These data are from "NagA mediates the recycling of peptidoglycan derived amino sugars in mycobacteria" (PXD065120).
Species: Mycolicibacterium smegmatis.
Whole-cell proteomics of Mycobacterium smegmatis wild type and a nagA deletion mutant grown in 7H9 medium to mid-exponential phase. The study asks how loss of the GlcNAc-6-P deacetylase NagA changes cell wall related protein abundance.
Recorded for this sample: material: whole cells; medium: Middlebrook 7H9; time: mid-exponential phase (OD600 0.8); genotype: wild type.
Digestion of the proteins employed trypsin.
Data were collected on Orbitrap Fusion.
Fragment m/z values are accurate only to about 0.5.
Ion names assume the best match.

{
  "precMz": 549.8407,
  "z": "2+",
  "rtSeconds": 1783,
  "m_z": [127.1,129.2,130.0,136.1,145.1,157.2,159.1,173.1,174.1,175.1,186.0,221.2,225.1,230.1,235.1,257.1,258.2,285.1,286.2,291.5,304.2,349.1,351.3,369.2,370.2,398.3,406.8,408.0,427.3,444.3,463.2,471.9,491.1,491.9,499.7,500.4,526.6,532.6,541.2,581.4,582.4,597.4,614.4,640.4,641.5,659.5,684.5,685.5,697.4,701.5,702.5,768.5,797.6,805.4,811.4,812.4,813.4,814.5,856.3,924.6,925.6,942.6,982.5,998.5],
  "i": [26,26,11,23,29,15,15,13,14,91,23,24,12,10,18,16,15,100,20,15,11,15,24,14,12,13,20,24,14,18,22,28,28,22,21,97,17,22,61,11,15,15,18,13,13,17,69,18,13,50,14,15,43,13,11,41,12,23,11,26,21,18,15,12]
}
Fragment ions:
129.2: a2
157.2: b2 or y1-H2O
175.1: y1
257.1: a3
285.1: b3
351.3: y6++
398.3: b4
408.0: y7++
427.3: y3-NH3
444.3: y3
471.9: y8++
500.4: y9++
541.2: precursor-H2O++
597.4: y5-NH3
614.4: y5
684.5: y6-NH3
685.5: y6-NH3 13C
701.5: y6
702.5: y6 13C
768.5: b8
814.5: y7
924.6: b9
942.6: y8
Candidate peptides:
1) VGQISAVIRR (prob. 99%)
Mods: none; Molecular formula: C47H87N17O13; Backbone bonds with an ion: 8 of 9; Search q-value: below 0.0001; Source protein: Large ribosomal subunit protein uL6 (rplF, A0QSG4); Position in protein: 142-151; Neutral mass: 1097.667 Da